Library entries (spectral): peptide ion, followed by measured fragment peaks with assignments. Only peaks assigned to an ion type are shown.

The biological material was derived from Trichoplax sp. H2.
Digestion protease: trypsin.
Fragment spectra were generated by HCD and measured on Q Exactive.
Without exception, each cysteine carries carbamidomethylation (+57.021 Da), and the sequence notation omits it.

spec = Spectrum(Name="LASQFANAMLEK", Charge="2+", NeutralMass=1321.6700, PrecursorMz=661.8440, peak_list=[(101.071,27,"immonium Q"),(102.055,20,"immonium E"),(104.053,10,"immonium M"),(120.081,56,"immonium F"),(129.102,55,"y1-H2O"),(130.086,12,"y1-NH3"),(147.113,51,"y1"),(157.133,100,"a2"),(185.128,78,"b2"),(244.163,6,"a3"),(257.122,6,"int ANA"),(258.144,20,"y2-H2O"),(272.158,7,"b3"),(276.155,21,"y2"),(287.137,8,"int ASQ"),(345.153,6,"int SQF-H2O"),(363.165,8,"int SQF"),(389.240,10,"y3"),(520.274,9,"y4"),(591.319,10,"y5"),(705.360,10,"y6"),(776.396,49,"y7"),(923.463,88,"y8"),(1138.541,21,"y10"),(1209.589,8,"y11")])
Estimated confidence: 99%

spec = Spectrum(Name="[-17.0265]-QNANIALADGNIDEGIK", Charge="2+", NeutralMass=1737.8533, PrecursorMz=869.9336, peak_list=[(129.102,15,"y1-H2O"),(147.112,13,"y1"),(186.086,14,"int NA"),(226.085,10,"b2"),(297.121,9,"b3"),(411.161,49,"b4"),(446.259,11,"y4"),(496.252,17,"a5"),(524.247,100,"b5"),(561.293,16,"y5"),(595.283,25,"b6"),(960.473,19,"y9"),(1031.506,21,"y10"),(1215.616,13,"y12"),(1216.622,15,"y12 13C")])
Estimated confidence: 99%

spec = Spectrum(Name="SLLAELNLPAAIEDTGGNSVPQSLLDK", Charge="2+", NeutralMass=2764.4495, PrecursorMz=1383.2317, peak_list=[(201.085,2,"int AE"),(201.122,5,"b2"),(226.118,2,"int PQ"),(228.133,4,"int LN"),(262.137,2,"y2"),(296.197,4,"b3-H2O"),(314.170,5,"int LAE"),(314.206,4,"b3"),(339.163,3,"int ELN-H2O"),(357.177,3,"int ELN"),(367.233,3,"b4-H2O"),(375.221,4,"y3"),(385.241,4,"b4"),(486.289,3,"a5"),(488.305,3,"y4"),(496.272,15,"b5-H2O"),(514.283,10,"b5"),(575.339,5,"y5"),(599.372,3,"a6"),(609.357,4,"b6-H2O"),(627.366,10,"b6"),(723.399,12,"b7-H2O"),(724.385,16,"b7-NH3"),(741.409,21,"b7"),(782.434,3,"y7-H2O"),(800.446,100,"y7"),(836.477,8,"b8-H2O"),(837.467,12,"b8-NH3"),(854.494,34,"b8"),(899.512,3,"y8"),(947.471,2,"y19-H2O++"),(986.548,5,"y9"),(1214.617,7,"y12"),(1315.671,4,"y13"),(1559.743,14,"y15"),(1672.841,4,"y16"),(1911.965,57,"y19")])
Estimated confidence: 99%

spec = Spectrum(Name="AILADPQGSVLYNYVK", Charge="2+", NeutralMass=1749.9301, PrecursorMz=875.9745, peak_list=[(129.103,65,"y1-H2O"),(130.086,27,"y1-NH3"),(136.075,9,"immonium Y"),(147.113,64,"y1"),(157.133,95,"a2"),(185.128,100,"b2"),(298.212,74,"b3"),(300.155,57,"int LAD"),(369.250,7,"b4"),(523.291,8,"y4"),(634.337,51,"y11++"),(686.348,13,"y5"),(799.431,12,"y6"),(1042.562,32,"y9"),(1267.660,55,"y11"),(1382.694,31,"y12")])
Estimated confidence: 99%